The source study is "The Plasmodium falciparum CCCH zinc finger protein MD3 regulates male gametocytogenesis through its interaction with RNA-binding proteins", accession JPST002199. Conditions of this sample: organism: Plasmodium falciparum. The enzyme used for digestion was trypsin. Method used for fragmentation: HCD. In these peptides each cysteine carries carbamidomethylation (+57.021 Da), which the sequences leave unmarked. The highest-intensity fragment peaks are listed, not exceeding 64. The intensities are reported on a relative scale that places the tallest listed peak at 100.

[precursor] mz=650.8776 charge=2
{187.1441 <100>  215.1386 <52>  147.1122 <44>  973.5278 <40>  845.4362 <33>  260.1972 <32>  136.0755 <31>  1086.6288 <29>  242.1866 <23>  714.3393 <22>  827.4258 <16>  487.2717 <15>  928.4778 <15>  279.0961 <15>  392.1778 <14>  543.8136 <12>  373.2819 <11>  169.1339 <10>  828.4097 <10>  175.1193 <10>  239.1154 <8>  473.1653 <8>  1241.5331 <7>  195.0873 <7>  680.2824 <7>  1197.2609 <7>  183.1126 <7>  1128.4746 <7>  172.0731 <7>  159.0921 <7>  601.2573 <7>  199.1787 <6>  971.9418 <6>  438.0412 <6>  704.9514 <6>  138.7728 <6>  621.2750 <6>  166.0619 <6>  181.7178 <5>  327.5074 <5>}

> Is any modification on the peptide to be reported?
No, there is none to report.

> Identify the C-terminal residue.
K = lysine.

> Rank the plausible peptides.
TIIKNNEDILK, 99%

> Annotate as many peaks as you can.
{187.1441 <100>[a2]  215.1386 <52>[b2]  147.1122 <44>[y1]  973.5278 <40>[y8]  845.4362 <33>[y7]  260.1972 <32>[y2]  136.0755 <31>[?]  1086.6288 <29>[y9]  242.1866 <23>[y2-H2O]  714.3393 <22>[?]  827.4258 <16>[y7-H2O]  487.2717 <15>[y8(2+)]  928.4778 <15>[b8]  279.0961 <15>[?]  392.1778 <14>[?]  543.8136 <12>[y9(2+)]  373.2819 <11>[y3]  169.1339 <10>[?]  828.4097 <10>[y7-NH3]  175.1193 <10>[?]  239.1154 <8>[?]  473.1653 <8>[int(NNED)]  1241.5331 <7>[?]  195.0873 <7>[?]  680.2824 <7>[?]  1197.2609 <7>[?]  183.1126 <7>[?]  1128.4746 <7>[?]  172.0731 <7>[?]  159.0921 <7>[?]  601.2573 <7>[?]  199.1787 <6>[?]  971.9418 <6>[?]  438.0412 <6>[?]  704.9514 <6>[?]  138.7728 <6>[?]  621.2750 <6>[?]  166.0619 <6>[?]  181.7178 <5>[?]  327.5074 <5>[?]}

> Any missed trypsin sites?
Missed sites: 1, after K4.

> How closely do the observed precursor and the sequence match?
The expected m/z is 650.8772, making the error +0.6 ppm.

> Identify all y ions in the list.
y1, y2, y3, y7, y8 and y9.

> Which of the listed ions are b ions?
b2 and b8.